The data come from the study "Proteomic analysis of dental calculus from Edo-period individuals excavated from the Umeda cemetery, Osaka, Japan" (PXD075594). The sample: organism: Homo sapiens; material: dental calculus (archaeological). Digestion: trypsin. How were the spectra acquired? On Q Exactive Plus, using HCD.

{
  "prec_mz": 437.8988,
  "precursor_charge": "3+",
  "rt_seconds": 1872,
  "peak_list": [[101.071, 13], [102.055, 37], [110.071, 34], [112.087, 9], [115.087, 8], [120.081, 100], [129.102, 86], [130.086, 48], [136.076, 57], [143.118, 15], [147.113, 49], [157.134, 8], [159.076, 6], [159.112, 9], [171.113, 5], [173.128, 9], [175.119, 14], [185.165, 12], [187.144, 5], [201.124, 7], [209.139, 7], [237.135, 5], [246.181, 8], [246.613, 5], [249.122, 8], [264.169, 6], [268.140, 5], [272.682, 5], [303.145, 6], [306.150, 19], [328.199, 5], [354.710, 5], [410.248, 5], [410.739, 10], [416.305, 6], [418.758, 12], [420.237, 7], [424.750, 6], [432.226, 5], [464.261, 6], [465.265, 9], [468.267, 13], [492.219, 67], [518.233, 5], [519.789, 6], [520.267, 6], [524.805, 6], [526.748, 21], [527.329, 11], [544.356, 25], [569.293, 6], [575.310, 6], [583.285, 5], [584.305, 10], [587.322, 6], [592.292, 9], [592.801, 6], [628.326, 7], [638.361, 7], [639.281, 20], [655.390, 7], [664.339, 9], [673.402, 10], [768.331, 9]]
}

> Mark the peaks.
- 101.07: imm Q
- 102.06: imm E
- 112.09: imm R-NH3
- 120.08: imm F
- 129.10: y1-H2O
- 130.09: y1-NH3
- 136.08: imm Y
- 147.11: y1
- 246.61: b4^2
- 264.17: y4-NH3^2
- 272.68: y4^2
- 303.15: b2-NH3
- 328.20: y5-H2O^2
- 410.74: y6^2
- 432.23: precursor-NH3^3
- 492.22: b4
- 518.23: b8-NH3^2
- 526.75: b8^2
- 527.33: y4-NH3
- 544.36: y4
- 583.29: b9^2
- 639.28: b5
- 655.39: y5-H2O
- 673.40: y5
- 768.33: b6

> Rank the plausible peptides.
YRGDFEQRLK
Confidence: confident, 99%
Lower-ranked matches: none

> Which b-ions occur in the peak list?
b4, b5, b6, b8 and b9.

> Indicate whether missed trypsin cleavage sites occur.
Missed cleavages: 2; C-terminal to R2 and R8.